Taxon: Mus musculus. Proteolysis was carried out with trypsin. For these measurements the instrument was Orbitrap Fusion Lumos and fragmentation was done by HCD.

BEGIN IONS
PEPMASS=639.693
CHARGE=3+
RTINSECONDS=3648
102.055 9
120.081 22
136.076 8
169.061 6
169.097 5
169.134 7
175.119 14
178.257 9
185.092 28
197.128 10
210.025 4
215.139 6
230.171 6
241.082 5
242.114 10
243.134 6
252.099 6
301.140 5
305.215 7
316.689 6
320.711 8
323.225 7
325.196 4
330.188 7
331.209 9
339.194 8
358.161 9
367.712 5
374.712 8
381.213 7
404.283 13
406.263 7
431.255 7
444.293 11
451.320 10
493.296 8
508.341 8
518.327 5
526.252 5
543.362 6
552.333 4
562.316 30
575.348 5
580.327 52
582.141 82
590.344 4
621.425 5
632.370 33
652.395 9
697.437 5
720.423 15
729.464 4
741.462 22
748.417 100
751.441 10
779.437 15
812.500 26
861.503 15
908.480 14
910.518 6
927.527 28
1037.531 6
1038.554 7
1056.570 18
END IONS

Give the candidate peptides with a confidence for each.
(tmtpro)-TSSPALEDATPVLGVR (0.99)

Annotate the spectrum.
102.055: Imm-E | 169.097: int. PA | 169.134: int. PV-CO | 175.119: y1 | 185.092: int. SP | 197.128: int. PV | 215.139: int. LE-CO | 243.134: int. LE | 305.215: whole tag | 320.711: y6++ | 331.209: y3 | 358.161: int. LED | 406.263: b1 | 444.293: y4 | 493.296: b2 | 526.252: int. PALED | 543.362: y5 | 552.333: a3 | 562.316: b3-H2O | 580.327: b3 | 720.423: a5 | 741.462: y7 | 748.417: b5 | 812.500: y8 | 861.503: b6 | 927.527: y9 | 1038.554: y10-H2O | 1056.570: y10

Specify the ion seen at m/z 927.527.
The annotation at m/z 927.527 is y9, which stands for the last 9 residues (DATPVLGVR), charge 1+.

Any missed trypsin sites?
No.

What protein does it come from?
FH1/FH2 domain-containing protein 3 (Fhod3, Q76LL6), residues 1475 to 1490.